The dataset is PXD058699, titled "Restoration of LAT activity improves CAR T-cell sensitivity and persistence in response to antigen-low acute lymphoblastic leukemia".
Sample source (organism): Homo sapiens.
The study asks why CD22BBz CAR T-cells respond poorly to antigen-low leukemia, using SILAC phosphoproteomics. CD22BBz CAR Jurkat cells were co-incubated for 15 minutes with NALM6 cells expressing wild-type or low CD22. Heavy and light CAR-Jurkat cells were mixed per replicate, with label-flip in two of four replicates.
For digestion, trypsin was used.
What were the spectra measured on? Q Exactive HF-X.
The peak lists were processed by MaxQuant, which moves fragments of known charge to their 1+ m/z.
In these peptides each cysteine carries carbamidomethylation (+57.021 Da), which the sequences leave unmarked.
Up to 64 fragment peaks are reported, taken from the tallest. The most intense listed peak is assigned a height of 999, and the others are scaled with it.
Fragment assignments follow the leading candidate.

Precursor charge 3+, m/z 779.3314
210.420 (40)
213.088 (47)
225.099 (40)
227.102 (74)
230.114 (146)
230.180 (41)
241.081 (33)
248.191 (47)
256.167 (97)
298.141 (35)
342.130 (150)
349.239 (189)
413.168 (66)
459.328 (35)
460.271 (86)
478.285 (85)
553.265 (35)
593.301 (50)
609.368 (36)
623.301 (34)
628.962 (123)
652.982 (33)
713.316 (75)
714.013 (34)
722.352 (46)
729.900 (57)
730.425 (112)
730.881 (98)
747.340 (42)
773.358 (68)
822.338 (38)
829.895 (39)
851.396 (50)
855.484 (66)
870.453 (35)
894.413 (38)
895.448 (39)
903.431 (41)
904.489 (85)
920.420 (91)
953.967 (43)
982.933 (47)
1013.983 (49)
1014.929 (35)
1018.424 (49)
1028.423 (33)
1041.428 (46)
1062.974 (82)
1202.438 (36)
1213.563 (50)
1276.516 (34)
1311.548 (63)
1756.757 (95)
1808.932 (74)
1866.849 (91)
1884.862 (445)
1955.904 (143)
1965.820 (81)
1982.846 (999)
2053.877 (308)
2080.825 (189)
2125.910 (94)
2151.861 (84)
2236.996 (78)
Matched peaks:
349.239	y3
478.285	y4
593.301	y5
722.352	y6
851.396	y7
2080.825	y17
2151.861	y18
256.167	b3
460.271	y4-H2O
920.420	y8-H3PO4
1202.438	y10-H3PO4
822.338	y14-H3PO4++
1756.757	y15-H3PO4
1982.846	y17-H3PO4
2053.877	y18-H3PO4
1062.974	y19-H3PO4++
227.102	PE internal
298.141	APE internal
342.130	DEP internal
609.368	PELHK[Label:2H(4)] internal
Leading candidate: IAAPELHK[Label:2H(4)]GDS[Phospho]DS[Phospho]EEDEPTK[Label:2H(4)]
Confidence: strong
Modified residues: a SILAC label on K8, phosphorylation on S11, phosphorylation on S13 and a SILAC label on K20
Theoretical neutral mass: 2334.9746 Da
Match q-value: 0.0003
Protein: Proline-rich protein PRCC (PRCC, Q92733)
Residues the ladder does not order: I1-A2, P4-S13, P18-K20